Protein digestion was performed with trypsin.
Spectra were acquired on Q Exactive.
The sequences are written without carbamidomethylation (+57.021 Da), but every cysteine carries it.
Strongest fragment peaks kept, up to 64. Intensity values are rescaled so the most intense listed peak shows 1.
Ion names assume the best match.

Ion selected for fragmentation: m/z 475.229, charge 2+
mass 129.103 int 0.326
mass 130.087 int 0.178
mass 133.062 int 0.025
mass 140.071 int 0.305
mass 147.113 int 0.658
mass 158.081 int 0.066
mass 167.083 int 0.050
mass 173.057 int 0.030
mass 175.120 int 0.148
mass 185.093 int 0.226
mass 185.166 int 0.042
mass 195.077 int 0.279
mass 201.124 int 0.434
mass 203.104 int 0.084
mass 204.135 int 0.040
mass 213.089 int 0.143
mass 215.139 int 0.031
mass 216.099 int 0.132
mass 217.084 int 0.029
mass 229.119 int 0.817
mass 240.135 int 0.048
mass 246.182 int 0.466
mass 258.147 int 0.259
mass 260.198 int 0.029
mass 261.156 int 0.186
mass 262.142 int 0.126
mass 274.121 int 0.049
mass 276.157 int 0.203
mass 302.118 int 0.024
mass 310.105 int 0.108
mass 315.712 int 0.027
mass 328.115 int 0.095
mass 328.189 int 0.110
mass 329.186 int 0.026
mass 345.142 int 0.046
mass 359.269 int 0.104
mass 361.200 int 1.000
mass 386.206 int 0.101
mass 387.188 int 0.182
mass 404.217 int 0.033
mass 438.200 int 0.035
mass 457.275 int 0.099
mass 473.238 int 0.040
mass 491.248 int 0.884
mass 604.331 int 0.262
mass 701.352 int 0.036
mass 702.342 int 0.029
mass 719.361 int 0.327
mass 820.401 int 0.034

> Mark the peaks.
491.248 y4+
147.113 y1+
719.361 y6+
129.103 y1-H2O+
604.331 y5+
258.147 y2-H2O+
276.157 y2+
387.188 y3-NH3+
130.087 y1-NH3+
213.089 b2-H2O+
386.206 y3-H2O+
328.115 b3-H2O+
203.104 a2+
345.142 int(SQE)
473.238 y4-H2O+
701.352 y6-H2O+
820.401 y7+
404.217 y3+
702.342 y6-NH3+
329.186 int(LSQ)

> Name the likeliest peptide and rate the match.
ETDLSQEK
Confidence: 0.99

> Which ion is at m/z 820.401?
m/z 820.401: y7+, the last 7 residues (TDLSQEK), charge 1+.

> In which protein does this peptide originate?
Aminopeptidase M1 (APM1, Q8VZH2), residues 734 to 741 (not unique: other genes encoding it, 1).

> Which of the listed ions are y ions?
y1, y2, y3, y4, y5, y6 and y7.